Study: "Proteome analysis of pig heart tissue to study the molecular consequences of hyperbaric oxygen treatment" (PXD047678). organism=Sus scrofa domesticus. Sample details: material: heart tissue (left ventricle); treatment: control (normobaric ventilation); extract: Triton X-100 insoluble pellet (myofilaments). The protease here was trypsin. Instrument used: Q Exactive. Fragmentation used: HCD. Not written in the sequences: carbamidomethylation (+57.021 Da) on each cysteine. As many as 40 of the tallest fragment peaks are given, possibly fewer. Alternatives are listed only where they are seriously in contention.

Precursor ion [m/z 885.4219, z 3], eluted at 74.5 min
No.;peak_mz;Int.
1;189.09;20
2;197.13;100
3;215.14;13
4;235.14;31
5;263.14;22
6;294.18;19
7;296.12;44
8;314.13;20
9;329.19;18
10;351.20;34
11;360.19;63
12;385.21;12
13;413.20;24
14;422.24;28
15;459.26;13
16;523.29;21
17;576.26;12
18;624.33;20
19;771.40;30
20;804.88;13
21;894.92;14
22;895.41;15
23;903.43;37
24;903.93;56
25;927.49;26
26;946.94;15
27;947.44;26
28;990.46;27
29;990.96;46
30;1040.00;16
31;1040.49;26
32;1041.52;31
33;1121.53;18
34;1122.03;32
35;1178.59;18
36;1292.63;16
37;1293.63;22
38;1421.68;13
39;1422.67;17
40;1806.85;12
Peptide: DTPVYVSSPTWENHNGVFTTAGFK
Match confidence: high
Modified residues: none
Formula: C121H172N30O38
Theoretical neutral mass: 2653.2449 Da
Error: -0.4 ppm
Explained intensity: 89%
Backbone bonds with an ion: 16 of 23
Neutral mass: 2653.244 Da
Fragment matches: 197.13 is int PV, 360.19 is int PVY, 903.93 is y16²⁺+i, 990.96 is y18²⁺+i, 296.12 is b3-H2O, 903.43 is y16²⁺, 351.20 is y3, 1122.03 is y20²⁺+i, 235.14 is int VY-CO, 771.40 is y7, 422.24 is y4, 990.46 is y18²⁺, 947.44 is y17²⁺+i, 1040.49 is y19²⁺+i, 927.49 is y9, 413.20 is b4, 263.14 is int VY, 1293.63 is y12+i, 523.29 is y5, 314.13 is b3, 189.09 is a2, 624.33 is y6, 294.18 is y2, 1121.53 is y20²⁺, 1178.59 is y11, 1040.00 is y19²⁺, 1292.63 is y12, 946.94 is y17²⁺, 894.92 is y16-NH3²⁺, 459.26 is int PVYV, 1421.68 is y13, 576.26 is b5, 385.21 is a4